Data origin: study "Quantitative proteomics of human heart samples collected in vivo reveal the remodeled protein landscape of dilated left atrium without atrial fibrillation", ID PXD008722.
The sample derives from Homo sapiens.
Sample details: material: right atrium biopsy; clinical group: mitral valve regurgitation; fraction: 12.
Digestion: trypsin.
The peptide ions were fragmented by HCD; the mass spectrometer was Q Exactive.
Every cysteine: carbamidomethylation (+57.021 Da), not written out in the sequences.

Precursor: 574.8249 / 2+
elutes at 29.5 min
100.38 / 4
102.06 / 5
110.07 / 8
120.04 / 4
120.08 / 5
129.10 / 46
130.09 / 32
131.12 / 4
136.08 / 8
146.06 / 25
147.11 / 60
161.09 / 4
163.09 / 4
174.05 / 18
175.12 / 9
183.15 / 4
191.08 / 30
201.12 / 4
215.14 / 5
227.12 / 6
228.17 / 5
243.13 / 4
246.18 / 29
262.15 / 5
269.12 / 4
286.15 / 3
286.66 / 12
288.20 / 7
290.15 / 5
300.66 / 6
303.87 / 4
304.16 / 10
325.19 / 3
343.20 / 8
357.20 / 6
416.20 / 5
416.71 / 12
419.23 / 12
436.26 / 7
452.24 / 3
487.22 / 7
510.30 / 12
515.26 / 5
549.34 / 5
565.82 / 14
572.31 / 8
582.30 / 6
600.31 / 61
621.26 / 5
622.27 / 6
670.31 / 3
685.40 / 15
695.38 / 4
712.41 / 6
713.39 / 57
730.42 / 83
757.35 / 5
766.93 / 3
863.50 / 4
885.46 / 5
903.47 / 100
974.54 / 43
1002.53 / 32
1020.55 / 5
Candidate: ERNSLLW(kyn)VK [tentative, 45%]; or ERNSILW(kyn)VK [tentative, 45%]
Matched peaks (best match):
903.47 b7+
600.31 b5+
147.11 y1+
713.39 b6+
129.10 y1-H2O+
974.54 a8+
130.09 y1-NH3+
1002.53 b8+
246.18 y2+
685.40 a6+
565.82 p-H2O++
510.30 y8++
419.23 y3-NH3+
304.16 internal-LW(kyn)
572.31 a5+
436.26 y3+
487.22 b4+
582.30 b5-H2O+
300.66 b5++
357.20 b6++
102.06 a1+
885.46 b7-H2O+
228.17 y2-H2O+
549.34 y4+
201.12 internal-SL
863.50 y7+
269.12 b2-NH3+
695.38 b6-H2O+
286.15 b2+
452.24 b7++